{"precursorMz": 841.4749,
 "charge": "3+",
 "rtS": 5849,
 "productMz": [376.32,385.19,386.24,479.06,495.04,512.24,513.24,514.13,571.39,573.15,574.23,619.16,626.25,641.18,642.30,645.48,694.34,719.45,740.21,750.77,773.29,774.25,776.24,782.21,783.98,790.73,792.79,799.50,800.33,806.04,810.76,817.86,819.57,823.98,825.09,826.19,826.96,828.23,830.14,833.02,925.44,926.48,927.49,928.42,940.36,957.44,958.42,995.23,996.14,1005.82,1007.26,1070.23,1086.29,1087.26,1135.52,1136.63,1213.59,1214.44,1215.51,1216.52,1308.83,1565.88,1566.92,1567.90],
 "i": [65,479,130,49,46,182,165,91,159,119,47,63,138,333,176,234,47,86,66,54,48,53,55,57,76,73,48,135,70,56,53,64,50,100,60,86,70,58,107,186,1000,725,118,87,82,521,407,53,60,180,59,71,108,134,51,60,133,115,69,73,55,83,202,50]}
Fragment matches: 385.19: y3 | 513.24: y4 | 626.25: y5 | 773.29: y6 | 957.44: y8 | 694.34: y12^2 | 750.77: y13^2 | 799.50: y14^2 | 571.39: b3 | 925.44: b7 | 1135.52: b9 | 1565.88: b13 | 1005.82: b17^2 | 645.48: b11-H2O^2 | 386.24: y3 M+1 | 926.48: b7 M+1 | 958.42: y8 M+1
Putative peptide: [+229.1629]-LDIPSAVPLTAEEPSFLQPLR [0.99]
Calculated mass: 2521.3995 Da
Bond coverage: 9 of 20
Protein: Inactive rhomboid protein 1 (RHBDF1, Q96CC6)
Position in protein: 22-42
Taxon: Homo sapiens

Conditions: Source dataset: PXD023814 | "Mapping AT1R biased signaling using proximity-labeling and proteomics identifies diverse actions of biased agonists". The specimen is from Homo sapiens. Sample conditions: material: cells (streptavidin-enriched proximity-labeled proteins); genotype: doxycycline-inducible AT1R-APEX overexpression; extract: biotin-streptavidin enrichment; method: TMT multiplexed labeling, Orbitrap. Digestion: trypsin. Fragmentation technique: CID. Fragment masses are of low resolution, good to about 0.5 m/z.